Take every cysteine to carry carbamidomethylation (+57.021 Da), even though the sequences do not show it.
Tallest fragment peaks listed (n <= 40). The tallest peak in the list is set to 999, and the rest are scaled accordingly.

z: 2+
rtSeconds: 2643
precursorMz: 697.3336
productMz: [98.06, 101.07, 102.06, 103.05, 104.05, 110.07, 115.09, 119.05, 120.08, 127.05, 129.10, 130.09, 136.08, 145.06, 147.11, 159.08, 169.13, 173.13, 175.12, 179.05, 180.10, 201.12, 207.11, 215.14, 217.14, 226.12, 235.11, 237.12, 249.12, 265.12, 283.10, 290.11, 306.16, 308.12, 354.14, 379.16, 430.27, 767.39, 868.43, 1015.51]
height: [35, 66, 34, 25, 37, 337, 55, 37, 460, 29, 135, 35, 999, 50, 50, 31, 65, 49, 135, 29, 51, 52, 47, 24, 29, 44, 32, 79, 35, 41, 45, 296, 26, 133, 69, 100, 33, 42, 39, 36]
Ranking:
  (carb)-TYAFTGQIYMR | 0.90
PTMs: carbamylation on the N-terminus
Molecular formula: C63H92N16O18S
Calculated mass: 1392.6496 Da
Precursor mass error: +2.2 ppm
Cleavages seen: 7 of 10
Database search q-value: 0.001
Measured neutral mass: 1392.653 Da
What each peak is: 175.12 (y1 +R) | 306.16 (y2 +M) | 767.39 (y6) | 868.43 (y7 +T) | 1015.51 (y8 +F) | 145.06 (b1 +(carb)-T) | 308.12 (b2 +Y) | 379.16 (b3 +A) | 290.11 (b2-H2O) | 159.08 (TG internal) | 207.11 (YA-CO internal) | 235.11 (YA internal) | 249.12 (FT internal) | 101.07 (imm Q) | 104.05 (imm M) | 120.08 (imm F) | 136.08 (imm Y)

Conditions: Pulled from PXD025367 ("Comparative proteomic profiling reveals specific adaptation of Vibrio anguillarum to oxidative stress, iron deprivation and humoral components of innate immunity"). Recorded for this sample: organism: Vibrio anguillarum. Protease used: trypsin. Fragmentation: HCD; instrument: Q Exactive.